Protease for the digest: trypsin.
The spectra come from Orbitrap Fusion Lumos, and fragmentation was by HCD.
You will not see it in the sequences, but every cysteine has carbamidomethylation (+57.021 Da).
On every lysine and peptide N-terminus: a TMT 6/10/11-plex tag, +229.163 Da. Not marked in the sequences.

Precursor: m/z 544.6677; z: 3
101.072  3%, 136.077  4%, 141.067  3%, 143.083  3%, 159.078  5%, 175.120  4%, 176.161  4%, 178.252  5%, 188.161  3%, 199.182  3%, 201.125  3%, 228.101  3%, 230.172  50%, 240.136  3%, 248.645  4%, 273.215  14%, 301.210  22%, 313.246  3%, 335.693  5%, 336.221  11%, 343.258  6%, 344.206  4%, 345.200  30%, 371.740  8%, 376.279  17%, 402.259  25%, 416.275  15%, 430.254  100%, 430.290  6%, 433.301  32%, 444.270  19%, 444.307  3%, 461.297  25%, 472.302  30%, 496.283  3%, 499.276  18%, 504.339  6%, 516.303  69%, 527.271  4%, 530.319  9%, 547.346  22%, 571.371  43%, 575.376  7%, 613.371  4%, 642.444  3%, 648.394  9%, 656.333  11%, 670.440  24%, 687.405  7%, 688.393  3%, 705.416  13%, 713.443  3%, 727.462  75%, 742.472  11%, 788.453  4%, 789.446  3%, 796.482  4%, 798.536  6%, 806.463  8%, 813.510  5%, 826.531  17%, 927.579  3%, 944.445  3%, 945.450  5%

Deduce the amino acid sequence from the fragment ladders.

Precursor (3+) at m/z 544.6677: neutral mass 1630.981 Da.

Here is the y series, read from the C-terminus and starting from water plus a proton (19.018):
y1 376.279: +357.261 = K(+229.16)
y2 433.301: +57.022 = G
y3 547.346: +114.045 = N
y4 648.394: +101.048 = T
y5 705.416: +57.022 = G
y6 806.463: +101.047 = T
Subtracting the last y ion from MH+: 825.53 = an open gap

b-ion ladder, read starting at the N-terminus, from a single proton (1.007):
b1 343.258: +342.251 = L/I with the terminal +229.16
b2 472.302: +129.044 = E
b3 571.371: +99.069 = V
b4 670.440: +99.069 = V
b5 727.462: +57.022 = G
b6 826.531: +99.069 = V
b7 927.579: +101.048 = T

Match: LEVVGVTGTNGK, calculated mass 1630.966 Da. The ladders do not distinguish L from I.

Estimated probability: 0.99
Interpreted peaks: TG-H2O internal at 141.067 | TG internal at 159.078 | VT internal at 201.125 | intact tag at 230.172 | b1 at 343.258 | y5-H2O++ at 344.206 | y1 at 376.279 | y2-NH3 at 416.275 | y2 at 433.301 | y7-H2O++ at 444.270 | a2 at 444.307 | b2 at 472.302 | y3-NH3 at 530.319 | y3 at 547.346 | b3 at 571.371 | a4 at 642.444 | y4 at 648.394 | b4 at 670.440 | y5-H2O at 687.405 | y5-NH3 at 688.393 | y5 at 705.416 | b5 at 727.462 | y6-H2O at 788.453 | a6 at 798.536 | y6 at 806.463 | b6 at 826.531 | b7 at 927.579